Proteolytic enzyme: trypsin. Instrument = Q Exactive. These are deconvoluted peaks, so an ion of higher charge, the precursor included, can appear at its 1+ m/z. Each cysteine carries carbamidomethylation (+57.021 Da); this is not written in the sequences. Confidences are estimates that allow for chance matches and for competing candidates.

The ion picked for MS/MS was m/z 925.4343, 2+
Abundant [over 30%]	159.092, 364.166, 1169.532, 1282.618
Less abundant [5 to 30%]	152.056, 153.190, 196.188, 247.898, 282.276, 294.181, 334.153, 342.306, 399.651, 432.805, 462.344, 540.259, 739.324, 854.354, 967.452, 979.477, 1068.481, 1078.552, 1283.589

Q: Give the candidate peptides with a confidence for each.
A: FSFWLTTIDNDSEFK
Match probability: 0.99

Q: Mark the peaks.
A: W immonium at 159.092; y2 at 294.181; int(FW) at 334.153; b3-H2O at 364.166; y6 at 739.324; y7 at 854.354; y9 at 1068.481; y10 at 1169.532; y11 at 1282.618